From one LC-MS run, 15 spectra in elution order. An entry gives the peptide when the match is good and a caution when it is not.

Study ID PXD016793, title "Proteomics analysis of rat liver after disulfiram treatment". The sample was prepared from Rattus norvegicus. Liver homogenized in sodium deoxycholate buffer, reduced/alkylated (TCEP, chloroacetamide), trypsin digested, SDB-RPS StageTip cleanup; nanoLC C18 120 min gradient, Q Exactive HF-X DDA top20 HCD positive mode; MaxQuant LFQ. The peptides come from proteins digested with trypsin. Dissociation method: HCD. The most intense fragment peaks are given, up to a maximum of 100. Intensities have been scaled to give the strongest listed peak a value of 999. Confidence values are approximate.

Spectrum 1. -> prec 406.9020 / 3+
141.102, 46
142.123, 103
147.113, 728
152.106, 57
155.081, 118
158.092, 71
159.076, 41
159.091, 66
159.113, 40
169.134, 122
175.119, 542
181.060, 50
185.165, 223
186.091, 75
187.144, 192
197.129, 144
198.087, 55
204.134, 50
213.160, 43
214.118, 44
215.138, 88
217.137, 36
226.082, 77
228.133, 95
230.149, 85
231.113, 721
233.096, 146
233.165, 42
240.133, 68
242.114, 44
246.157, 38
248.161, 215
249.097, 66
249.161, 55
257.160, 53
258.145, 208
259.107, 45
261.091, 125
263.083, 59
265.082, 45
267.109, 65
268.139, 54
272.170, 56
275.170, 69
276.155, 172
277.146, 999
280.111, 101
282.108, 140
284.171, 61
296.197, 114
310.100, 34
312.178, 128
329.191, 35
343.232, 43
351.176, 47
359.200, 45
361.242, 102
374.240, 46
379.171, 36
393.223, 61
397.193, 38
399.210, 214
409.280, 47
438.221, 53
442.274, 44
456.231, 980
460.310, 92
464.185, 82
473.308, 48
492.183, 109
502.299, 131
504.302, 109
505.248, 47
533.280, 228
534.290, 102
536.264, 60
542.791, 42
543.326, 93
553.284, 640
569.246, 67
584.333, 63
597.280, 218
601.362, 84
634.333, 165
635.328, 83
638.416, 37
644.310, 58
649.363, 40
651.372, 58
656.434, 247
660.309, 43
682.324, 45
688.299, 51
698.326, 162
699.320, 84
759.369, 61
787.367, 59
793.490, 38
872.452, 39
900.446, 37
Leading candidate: VS[-18.0106]QEHPVVLTK (confidence 0.25); VSQE[-18.0106]HPVVLTK (confidence 0.15)
Too few site-determining ions to place the modification firmly.
Annotated peaks under the best match:
m/z 141.102: a_2+
m/z 147.113: y_1+
m/z 230.149: y_2-H2O+
m/z 248.161: y_2+
m/z 343.232: y_3-H2O+
m/z 361.242: y_3+
m/z 460.310: y_4+
m/z 638.416: y_6-H2O+
m/z 656.434: y_6+
m/z 660.309: b_6+
m/z 759.369: b_7+
m/z 793.490: y_7+

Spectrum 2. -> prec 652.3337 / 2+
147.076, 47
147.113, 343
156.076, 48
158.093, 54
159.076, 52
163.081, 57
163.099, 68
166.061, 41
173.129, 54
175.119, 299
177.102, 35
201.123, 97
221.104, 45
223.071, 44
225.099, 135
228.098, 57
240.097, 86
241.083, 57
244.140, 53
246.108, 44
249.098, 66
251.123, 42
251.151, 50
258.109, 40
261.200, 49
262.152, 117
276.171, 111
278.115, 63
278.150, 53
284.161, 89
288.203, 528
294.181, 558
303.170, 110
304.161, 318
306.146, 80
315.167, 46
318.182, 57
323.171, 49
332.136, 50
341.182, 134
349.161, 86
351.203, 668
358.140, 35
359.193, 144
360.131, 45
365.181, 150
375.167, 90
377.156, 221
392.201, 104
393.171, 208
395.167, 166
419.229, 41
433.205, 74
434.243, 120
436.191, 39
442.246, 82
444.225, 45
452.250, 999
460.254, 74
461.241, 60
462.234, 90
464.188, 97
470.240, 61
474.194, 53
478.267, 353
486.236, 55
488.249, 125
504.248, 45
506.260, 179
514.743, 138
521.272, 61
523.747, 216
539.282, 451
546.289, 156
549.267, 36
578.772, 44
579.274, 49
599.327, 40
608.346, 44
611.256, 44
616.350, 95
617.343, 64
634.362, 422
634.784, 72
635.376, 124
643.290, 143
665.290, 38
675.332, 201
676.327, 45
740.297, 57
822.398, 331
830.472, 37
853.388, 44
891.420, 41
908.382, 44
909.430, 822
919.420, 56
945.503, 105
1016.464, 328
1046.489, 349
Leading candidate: unknown

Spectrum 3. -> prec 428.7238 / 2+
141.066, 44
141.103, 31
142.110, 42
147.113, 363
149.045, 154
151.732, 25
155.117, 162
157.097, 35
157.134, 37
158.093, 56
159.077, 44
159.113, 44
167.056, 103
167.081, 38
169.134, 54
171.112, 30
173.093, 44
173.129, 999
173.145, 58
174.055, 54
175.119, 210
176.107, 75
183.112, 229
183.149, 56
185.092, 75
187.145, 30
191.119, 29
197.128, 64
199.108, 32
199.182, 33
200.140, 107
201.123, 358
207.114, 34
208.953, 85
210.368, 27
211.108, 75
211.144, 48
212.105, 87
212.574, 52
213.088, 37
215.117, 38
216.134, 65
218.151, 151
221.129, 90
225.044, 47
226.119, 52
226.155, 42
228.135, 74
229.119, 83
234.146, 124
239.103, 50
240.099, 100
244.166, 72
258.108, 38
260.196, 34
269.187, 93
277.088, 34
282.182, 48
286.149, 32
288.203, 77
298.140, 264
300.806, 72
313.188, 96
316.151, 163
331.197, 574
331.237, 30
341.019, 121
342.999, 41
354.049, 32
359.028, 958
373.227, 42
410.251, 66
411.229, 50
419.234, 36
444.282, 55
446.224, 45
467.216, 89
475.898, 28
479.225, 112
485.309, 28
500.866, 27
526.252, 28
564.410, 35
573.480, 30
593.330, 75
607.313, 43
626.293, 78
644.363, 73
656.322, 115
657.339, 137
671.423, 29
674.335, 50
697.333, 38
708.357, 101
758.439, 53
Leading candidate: S[-18.0106]LDLDPSK (confidence 0.45); SLD[-18.0106]LDPSK (confidence 0.30); SLDLD[-18.0106]PSK (confidence 0.05)
Too few site-determining ions to place the modification firmly.
Annotated peaks under the best match:
m/z 147.113: y_1+
m/z 155.117: a_2+
m/z 183.112: b_2+
m/z 216.134: y_2-H2O+
m/z 234.146: y_2+
m/z 298.140: b_3+
m/z 313.188: y_3-H2O+
m/z 331.197: y_3+
m/z 411.229: b_4+
m/z 446.224: y_4+
m/z 526.252: b_5+
m/z 656.322: y_6-H2O+
m/z 674.335: y_6+

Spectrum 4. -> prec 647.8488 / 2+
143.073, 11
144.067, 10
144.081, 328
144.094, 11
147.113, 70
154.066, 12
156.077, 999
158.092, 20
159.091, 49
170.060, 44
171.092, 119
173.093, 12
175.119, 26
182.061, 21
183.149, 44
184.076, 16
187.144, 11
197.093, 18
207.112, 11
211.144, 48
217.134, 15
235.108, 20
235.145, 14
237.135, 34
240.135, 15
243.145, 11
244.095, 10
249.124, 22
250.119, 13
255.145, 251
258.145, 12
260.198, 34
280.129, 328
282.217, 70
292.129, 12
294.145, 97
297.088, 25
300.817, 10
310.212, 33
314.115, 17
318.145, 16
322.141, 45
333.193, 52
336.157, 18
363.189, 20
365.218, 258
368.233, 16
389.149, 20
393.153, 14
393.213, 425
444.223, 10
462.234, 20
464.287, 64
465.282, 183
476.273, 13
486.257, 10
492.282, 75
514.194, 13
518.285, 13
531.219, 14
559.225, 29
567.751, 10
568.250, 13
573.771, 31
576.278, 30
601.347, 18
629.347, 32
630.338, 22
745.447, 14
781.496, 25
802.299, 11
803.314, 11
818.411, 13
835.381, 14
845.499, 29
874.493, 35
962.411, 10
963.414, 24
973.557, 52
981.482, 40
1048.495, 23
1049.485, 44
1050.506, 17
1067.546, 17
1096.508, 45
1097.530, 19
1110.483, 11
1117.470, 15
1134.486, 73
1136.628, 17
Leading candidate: [+57.0215]-TYVEKVEELK (confidence 0.70)
Annotated peaks:
m/z 147.113: y_1+
m/z 260.198: y_2+
m/z 294.145: a_2+
m/z 322.141: b_2+
m/z 393.213: a_3+
m/z 518.285: y_4+
m/z 745.447: y_6+
m/z 874.493: y_7+
m/z 973.557: y_8+
m/z 1136.628: y_9+

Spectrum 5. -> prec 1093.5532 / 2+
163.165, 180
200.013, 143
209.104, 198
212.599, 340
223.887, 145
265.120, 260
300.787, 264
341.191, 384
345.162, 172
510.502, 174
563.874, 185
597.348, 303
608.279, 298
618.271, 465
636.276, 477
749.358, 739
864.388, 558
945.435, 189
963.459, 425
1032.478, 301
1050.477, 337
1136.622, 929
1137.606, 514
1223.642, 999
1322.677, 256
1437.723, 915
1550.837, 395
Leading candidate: TYFSHIDVSPGSAQVK[+57.0215]AHGK (confidence 0.30); TYFSHIDVSPGSAQVKAH[+57.0215]GK (confidence 0.05)
Too few site-determining ions to place the modification firmly.
Annotated peaks under the best match:
m/z 209.104: AH internal
m/z 265.120: b_2+
m/z 341.191: y_3+
m/z 597.348: y_5+
m/z 608.279: a_5+
m/z 618.271: b_5-H2O+
m/z 636.276: b_5+
m/z 749.358: b_6+
m/z 864.388: b_7+
m/z 945.435: b_8-H2O+
m/z 963.459: b_8+
m/z 1032.478: b_9-H2O+
m/z 1050.477: b_9+
m/z 1136.622: y_11+
m/z 1223.642: y_12+
m/z 1437.723: y_14+
m/z 1550.837: y_15+

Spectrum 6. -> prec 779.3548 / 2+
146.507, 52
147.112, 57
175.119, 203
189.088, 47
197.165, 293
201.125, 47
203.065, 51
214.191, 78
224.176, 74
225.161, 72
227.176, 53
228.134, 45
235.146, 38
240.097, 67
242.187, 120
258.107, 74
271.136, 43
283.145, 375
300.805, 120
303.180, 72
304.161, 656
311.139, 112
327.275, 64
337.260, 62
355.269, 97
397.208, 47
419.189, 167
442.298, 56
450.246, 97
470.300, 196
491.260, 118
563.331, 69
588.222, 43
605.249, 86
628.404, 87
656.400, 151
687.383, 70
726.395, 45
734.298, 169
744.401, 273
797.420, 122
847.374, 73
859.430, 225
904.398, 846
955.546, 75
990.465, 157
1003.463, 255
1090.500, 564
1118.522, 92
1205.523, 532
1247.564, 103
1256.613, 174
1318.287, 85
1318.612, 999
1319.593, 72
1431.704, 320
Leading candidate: FYEQMN[+0.9840]GPVTAGSR (confidence 0.99)
PTMs: deamidation on N6
Formula: C67H100N18O23S
Cleavages seen: 8 of 13
Order taken from the database: F1-Y2, P8-V9, T10-S13
Annotated peaks:
m/z 175.119: y_1+
m/z 283.145: a_2+
m/z 311.139: b_2+
m/z 491.260: y_5+
m/z 687.383: y_7+
m/z 726.395: y_8-H2O+
m/z 744.401: y_8+
m/z 859.430: y_9+
m/z 990.465: y_10+
m/z 1118.522: y_11+
m/z 1247.564: y_12+

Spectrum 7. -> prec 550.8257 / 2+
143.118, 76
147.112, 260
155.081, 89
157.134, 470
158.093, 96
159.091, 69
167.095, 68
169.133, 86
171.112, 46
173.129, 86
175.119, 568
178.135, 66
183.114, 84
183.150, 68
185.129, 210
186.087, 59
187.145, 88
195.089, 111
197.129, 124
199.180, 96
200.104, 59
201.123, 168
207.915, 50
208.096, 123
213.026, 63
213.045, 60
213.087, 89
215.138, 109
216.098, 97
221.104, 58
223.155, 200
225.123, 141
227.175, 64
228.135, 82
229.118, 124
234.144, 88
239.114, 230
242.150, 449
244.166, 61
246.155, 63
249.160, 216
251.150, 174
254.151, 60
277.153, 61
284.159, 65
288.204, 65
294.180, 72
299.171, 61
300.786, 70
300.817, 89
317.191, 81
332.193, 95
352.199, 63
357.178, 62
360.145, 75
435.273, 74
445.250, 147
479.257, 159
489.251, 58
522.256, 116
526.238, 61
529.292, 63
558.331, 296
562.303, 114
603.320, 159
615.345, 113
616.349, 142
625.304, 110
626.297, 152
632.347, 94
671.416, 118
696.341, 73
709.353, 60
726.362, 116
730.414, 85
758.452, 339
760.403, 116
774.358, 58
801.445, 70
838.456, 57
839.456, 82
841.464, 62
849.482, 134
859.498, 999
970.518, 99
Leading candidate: LQTSLLQAAR (confidence 0.99)
PTMs: none
Formula: C47H85N15O15
Cleavages seen: 8 of 9
Cleavage: one end was not made by the enzyme
Order taken from the database: L1-Q2
Annotated peaks:
m/z 158.093: y_1-NH3+
m/z 175.119: y_1+
m/z 225.123: b_2-NH3+
m/z 242.150: b_2+
m/z 246.155: y_2+
m/z 317.191: y_3+
m/z 445.250: y_4+
m/z 558.331: y_5+
m/z 671.416: y_6+
m/z 758.452: y_7+
m/z 838.456: b_8-NH3+
m/z 859.498: y_8+
m/z 970.518: y_9-NH3+

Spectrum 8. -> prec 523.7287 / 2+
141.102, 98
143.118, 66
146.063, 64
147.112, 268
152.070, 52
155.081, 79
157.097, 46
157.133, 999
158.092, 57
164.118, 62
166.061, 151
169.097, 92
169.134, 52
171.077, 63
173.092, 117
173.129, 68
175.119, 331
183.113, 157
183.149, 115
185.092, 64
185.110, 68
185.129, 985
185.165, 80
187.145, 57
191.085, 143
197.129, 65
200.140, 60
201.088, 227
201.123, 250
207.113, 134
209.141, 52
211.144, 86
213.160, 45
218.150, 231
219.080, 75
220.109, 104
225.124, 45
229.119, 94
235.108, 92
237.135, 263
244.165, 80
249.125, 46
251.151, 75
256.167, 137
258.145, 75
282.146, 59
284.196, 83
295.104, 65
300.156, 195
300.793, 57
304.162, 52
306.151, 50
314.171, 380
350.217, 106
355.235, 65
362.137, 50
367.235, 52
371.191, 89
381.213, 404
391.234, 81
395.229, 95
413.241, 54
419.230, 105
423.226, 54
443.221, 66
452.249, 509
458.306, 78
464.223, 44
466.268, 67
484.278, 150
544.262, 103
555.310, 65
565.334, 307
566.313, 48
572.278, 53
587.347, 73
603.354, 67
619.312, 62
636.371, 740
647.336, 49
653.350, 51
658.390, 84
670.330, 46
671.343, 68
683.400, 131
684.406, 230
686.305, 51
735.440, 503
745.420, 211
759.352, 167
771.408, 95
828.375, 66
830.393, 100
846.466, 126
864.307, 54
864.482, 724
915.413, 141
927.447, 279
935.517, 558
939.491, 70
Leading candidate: MSFEEFEK (confidence 0.25)
Annotated peaks:
m/z 147.112: y_1+
m/z 191.085: a_2+
m/z 219.080: b_2+
m/z 258.145: y_2-H2O+
m/z 423.226: y_3+
m/z 828.375: y_6+
m/z 915.413: y_7+

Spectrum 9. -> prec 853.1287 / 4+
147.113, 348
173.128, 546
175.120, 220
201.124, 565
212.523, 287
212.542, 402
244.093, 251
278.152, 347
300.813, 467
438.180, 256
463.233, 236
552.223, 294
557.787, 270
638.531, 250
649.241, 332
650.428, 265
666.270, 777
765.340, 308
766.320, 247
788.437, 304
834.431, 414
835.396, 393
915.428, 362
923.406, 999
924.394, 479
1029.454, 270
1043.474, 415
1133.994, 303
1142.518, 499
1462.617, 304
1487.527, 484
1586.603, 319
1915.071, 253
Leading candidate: LSDNQNKDQVTTLEVHVC[+57.0215]DC[+57.0215]EGTVNNC[+57.0215]MK picked at isotope +1 (confidence 0.90)
PTMs: carbamidomethylation on C18, carbamidomethylation on C20 and carbamidomethylation on C27
Formula: C135H222N42O53S4
Cleavages seen: 13 of 28
Order taken from the database: L1-S2, D3-D8, T11-H16, C18-E21, G22-T23
Annotated peaks:
m/z 147.113: y_1+
m/z 173.128: a_2+
m/z 201.124: b_2+
m/z 244.093: DQ internal
m/z 278.152: y_2+
m/z 438.180: y_3+
m/z 552.223: y_4+
m/z 649.241: y_5-NH3+
m/z 666.270: y_5+
m/z 765.340: y_6+
m/z 915.428: b_8+
m/z 923.406: y_8+
m/z 1043.474: b_9+
m/z 1133.994: y_19++
m/z 1487.527: y_12+
m/z 1586.603: y_13+

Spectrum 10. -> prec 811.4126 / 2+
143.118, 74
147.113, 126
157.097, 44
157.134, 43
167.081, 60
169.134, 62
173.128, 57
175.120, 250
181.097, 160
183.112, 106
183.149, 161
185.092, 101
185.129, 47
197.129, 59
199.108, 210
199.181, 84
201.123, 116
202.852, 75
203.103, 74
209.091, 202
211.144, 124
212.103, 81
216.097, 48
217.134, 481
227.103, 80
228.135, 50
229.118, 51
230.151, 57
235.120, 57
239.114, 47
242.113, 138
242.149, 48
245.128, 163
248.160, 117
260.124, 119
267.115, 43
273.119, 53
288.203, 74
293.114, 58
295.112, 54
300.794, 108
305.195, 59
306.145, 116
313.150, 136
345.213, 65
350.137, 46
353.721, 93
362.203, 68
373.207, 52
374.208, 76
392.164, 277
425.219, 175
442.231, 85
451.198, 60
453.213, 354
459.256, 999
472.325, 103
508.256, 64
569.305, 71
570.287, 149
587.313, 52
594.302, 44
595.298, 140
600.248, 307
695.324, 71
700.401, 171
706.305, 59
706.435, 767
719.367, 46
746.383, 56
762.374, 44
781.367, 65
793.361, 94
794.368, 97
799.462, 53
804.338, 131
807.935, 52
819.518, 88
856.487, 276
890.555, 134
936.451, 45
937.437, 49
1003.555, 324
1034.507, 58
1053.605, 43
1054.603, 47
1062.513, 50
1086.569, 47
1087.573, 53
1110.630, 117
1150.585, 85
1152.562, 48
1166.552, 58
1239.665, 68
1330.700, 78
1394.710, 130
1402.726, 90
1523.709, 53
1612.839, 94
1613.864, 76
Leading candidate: EPPFM[+15.9949]FGVLQPNTK picked at isotope +1 (confidence 0.99)
PTMs: oxidation on M5
Formula: C75H113N17O21S
Cleavages seen: 12 of 13
Order taken from the database: P3-F4
Annotated peaks:
m/z 147.113: y_1+
m/z 199.108: a_2+
m/z 209.091: b_2-H2O+
m/z 227.103: b_2+
m/z 230.151: y_2-H2O+
m/z 248.160: y_2+
m/z 306.145: b_3-H2O+
m/z 313.150: PNT internal
m/z 362.203: y_3+
m/z 392.164: PFM[+15.9949] internal
m/z 442.231: y_4-NH3+
m/z 451.198: M[+15.9949]FGV internal
m/z 453.213: b_4-H2O+
m/z 459.256: y_4+
m/z 569.305: y_5-H2O+
m/z 570.287: y_5-NH3+
m/z 587.313: y_5+
m/z 600.248: b_5-H2O+
m/z 695.324: PFM[+15.9949]FGV internal
m/z 700.401: y_6+
m/z 746.383: y_13++
m/z 799.462: y_7+
m/z 804.338: b_7-H2O+
m/z 856.487: y_8+
m/z 1003.555: y_9+
m/z 1034.507: b_9+
m/z 1150.585: y_10+
m/z 1394.710: y_12+

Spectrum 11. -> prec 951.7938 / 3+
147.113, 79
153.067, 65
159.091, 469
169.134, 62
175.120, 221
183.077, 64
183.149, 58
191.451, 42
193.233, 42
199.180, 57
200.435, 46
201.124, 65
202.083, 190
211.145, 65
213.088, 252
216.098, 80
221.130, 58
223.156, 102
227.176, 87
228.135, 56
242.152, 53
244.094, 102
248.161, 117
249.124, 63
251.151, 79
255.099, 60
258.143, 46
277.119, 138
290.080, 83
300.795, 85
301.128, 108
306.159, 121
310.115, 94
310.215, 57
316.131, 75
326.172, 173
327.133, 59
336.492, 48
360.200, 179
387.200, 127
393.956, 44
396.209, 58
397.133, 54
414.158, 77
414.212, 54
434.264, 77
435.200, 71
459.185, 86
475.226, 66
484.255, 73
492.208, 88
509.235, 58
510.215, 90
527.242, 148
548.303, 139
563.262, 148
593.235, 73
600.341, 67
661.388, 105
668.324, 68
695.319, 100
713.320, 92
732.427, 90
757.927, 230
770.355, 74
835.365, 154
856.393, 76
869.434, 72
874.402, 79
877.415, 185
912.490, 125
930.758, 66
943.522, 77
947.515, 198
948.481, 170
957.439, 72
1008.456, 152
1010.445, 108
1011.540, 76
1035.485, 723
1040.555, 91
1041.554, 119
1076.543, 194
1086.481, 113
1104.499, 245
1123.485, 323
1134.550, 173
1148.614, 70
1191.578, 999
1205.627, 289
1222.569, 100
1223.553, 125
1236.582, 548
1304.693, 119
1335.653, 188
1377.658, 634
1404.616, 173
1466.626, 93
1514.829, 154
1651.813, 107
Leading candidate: SNFHSTTVTEWNLVC[+57.0215]ESQALNSVTK picked at isotope +1 (confidence 0.99)
PTMs: carbamidomethylation on C15
Formula: C122H190N34O43S
Cleavages seen: 14 of 24
Order taken from the database: S1-N2, F3-V8, T9-E10, W11-N12, S17-Q18, S22-V23
Annotated peaks:
m/z 147.113: y_1+
m/z 159.091: immonium W
m/z 202.083: b_2+
m/z 248.161: y_2+
m/z 414.212: WNL internal
m/z 434.264: y_4+
m/z 548.303: y_5+
m/z 661.388: y_6+
m/z 668.324: y_12++
m/z 732.427: y_7+
m/z 856.393: b_8-H2O+
m/z 874.402: b_8+
m/z 947.515: y_9+
m/z 957.439: b_9-H2O+
m/z 1076.543: y_10+
m/z 1086.481: b_10-H2O+
m/z 1104.499: b_10+
m/z 1236.582: y_11+
m/z 1335.653: y_12+
m/z 1404.616: b_12+

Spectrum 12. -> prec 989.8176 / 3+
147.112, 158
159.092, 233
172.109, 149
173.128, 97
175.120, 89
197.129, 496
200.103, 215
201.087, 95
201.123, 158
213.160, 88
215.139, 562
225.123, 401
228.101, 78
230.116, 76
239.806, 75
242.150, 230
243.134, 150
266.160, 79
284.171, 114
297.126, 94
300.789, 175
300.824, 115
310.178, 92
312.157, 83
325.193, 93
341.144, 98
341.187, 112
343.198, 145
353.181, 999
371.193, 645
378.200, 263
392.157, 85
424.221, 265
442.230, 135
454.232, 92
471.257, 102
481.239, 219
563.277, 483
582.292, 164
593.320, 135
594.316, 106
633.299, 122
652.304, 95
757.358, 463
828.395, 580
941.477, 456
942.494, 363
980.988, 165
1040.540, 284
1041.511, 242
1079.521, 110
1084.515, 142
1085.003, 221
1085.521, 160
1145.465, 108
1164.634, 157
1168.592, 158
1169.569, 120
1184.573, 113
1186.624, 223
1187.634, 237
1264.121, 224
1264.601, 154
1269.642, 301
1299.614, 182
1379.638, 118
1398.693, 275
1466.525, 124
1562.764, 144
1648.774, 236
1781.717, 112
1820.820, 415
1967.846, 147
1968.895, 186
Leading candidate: ELQAGTSLSLFGDSYETQVIAH[+57.0215]GQGSSK (confidence 0.75)
Annotated peaks:
m/z 147.112: y_1+
m/z 172.109: QA-CO internal
m/z 173.128: SL-CO internal
m/z 200.103: QA internal
m/z 201.123: SL internal
m/z 213.160: VI internal
m/z 215.139: a_2+
m/z 225.123: b_2-H2O+
m/z 242.150: LQ internal
m/z 243.134: b_2+
m/z 343.198: a_3+
m/z 353.181: b_3-H2O+
m/z 371.193: b_3+
m/z 378.200: y_4+
m/z 424.221: b_4-H2O+
m/z 442.230: b_4+
m/z 481.239: b_5-H2O+
m/z 563.277: y_6+
m/z 582.292: b_6-H2O+
m/z 757.358: y_7+
m/z 828.395: y_8+
m/z 941.477: y_9+
m/z 1040.540: y_10+
m/z 1084.515: y_20++
m/z 1168.592: y_11+
m/z 1184.573: y_22++
m/z 1269.642: y_12+
m/z 1398.693: y_13+
m/z 1648.774: y_15+
m/z 1820.820: y_17+

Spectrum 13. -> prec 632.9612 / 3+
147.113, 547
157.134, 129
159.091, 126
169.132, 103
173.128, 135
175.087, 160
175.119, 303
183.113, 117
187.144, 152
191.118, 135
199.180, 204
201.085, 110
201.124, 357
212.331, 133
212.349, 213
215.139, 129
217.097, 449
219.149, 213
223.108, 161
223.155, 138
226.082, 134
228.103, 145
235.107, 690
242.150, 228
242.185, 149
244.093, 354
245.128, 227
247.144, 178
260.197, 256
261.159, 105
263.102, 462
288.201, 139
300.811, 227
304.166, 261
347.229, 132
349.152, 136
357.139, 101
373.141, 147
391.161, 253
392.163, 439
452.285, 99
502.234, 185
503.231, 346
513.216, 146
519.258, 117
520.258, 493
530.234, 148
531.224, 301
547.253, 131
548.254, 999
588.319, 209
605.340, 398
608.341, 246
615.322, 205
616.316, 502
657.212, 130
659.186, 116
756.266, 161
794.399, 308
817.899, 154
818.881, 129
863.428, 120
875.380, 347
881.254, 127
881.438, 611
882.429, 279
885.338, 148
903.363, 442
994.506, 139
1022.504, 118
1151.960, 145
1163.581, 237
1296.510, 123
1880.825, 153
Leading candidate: FDGGEEVFLSGEFNSLK and a sodium ion in place of a proton (+21.982 Da), position not fixed by the fragments (confidence 0.90)
Annotated peaks:
m/z 147.113: y_1+
m/z 235.107: a_2+
m/z 242.185: y_2-H2O+
m/z 260.197: y_2+
m/z 263.102: b_2+
m/z 347.229: y_3+
m/z 349.152: FNS internal
m/z 391.161: EFN internal
m/z 608.341: y_5+
m/z 657.212: b_6+
m/z 794.399: y_7+
m/z 817.899: y_15++
m/z 863.428: y_8-H2O+
m/z 881.438: y_8+
m/z 885.338: b_8-H2O+
m/z 903.363: b_8+
m/z 994.506: y_9+

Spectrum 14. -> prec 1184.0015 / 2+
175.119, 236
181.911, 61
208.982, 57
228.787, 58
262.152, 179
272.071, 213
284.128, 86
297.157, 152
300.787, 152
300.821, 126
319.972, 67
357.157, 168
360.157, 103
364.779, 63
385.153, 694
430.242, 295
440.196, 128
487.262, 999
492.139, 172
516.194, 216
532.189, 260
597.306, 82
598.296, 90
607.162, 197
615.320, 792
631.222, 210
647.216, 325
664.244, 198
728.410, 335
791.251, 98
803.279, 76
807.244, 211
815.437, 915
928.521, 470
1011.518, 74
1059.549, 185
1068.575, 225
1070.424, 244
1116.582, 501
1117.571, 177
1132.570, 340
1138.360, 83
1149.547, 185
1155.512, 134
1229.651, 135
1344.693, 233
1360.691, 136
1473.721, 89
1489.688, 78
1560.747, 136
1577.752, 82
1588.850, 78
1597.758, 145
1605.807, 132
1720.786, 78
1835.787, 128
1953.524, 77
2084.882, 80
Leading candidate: C[+57.0215]Q[-17.0265]LM[+15.9949]DC[+57.0215]SEDLGMLSIQGPASR (confidence 0.40)
Annotated peaks:
m/z 175.119: y_1+
m/z 262.152: y_2+
m/z 272.071: b_2+
m/z 357.157: a_3+
m/z 385.153: b_3+
m/z 430.242: y_4+
m/z 487.262: y_5+
m/z 492.139: DC[+57.0215]SE internal
m/z 532.189: b_4+
m/z 597.306: y_6-H2O+
m/z 598.296: y_6-NH3+
m/z 615.320: y_6+
m/z 647.216: b_5+
m/z 728.410: y_7+
m/z 807.244: b_6+
m/z 815.437: y_8+
m/z 928.521: y_9+
m/z 1059.549: y_10+
m/z 1116.582: y_11+
m/z 1138.360: b_9+
m/z 1229.651: y_12+
m/z 1344.693: y_13+
m/z 1473.721: y_14+
m/z 1560.747: y_15+
m/z 1720.786: y_16+

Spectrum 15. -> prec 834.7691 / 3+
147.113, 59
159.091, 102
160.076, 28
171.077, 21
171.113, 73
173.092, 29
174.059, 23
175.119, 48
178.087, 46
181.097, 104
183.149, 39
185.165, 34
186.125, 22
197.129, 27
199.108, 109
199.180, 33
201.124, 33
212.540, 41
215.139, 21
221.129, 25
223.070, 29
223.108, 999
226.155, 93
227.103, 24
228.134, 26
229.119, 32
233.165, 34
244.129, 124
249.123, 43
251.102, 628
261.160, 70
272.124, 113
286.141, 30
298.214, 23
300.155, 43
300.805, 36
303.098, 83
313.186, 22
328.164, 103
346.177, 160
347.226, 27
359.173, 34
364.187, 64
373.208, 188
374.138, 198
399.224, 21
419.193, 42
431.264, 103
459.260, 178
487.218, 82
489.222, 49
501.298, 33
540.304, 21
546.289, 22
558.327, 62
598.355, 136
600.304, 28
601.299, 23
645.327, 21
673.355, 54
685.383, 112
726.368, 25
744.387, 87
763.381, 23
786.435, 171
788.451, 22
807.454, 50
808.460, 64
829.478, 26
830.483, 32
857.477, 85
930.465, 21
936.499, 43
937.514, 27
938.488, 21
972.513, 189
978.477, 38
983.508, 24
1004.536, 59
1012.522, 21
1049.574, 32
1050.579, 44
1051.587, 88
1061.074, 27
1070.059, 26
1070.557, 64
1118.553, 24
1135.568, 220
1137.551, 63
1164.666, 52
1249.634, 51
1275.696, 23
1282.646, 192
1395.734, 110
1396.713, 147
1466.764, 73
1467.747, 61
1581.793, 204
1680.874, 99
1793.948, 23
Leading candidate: SYLPTFLVDALFYWTSPKPEK (confidence 0.99)
PTMs: none
Formula: C123H176N24O32
Cleavages seen: 16 of 20
Cleavage: one end was not made by the enzyme
Order taken from the database: S1-Y2, P4-F6, P19-E20
Annotated peaks:
m/z 147.113: y_1+
m/z 159.091: immonium W
m/z 171.113: PT-CO internal
m/z 181.097: PT-H2O internal
m/z 199.108: PT internal
m/z 221.129: TF-CO internal
m/z 223.108: a_2+
m/z 226.155: PK internal
m/z 227.103: PE internal
m/z 233.165: FL-CO internal
m/z 249.123: TF internal
m/z 251.102: b_2+
m/z 261.160: FL internal
m/z 286.141: VDA internal
m/z 300.155: DAL internal
m/z 313.186: SPK internal
m/z 346.177: b_3-H2O+
m/z 364.187: b_3+
m/z 373.208: y_3+
m/z 399.224: LVDA internal
m/z 459.260: LPTF internal
m/z 501.298: y_4+
m/z 558.327: PTFLV internal
m/z 598.355: y_5+
m/z 673.355: PTFLVD internal
m/z 685.383: y_6+
m/z 786.435: y_7+
m/z 972.513: y_8+
m/z 1012.522: y_17-H2O++
m/z 1070.059: y_18++
m/z 1070.557: y_18++ iso1
m/z 1118.553: y_9-NH3+
m/z 1135.568: y_9+
m/z 1282.646: y_10+
m/z 1395.734: y_11+
m/z 1466.764: y_12+
m/z 1581.793: y_13+
m/z 1680.874: y_14+
m/z 1793.948: y_15+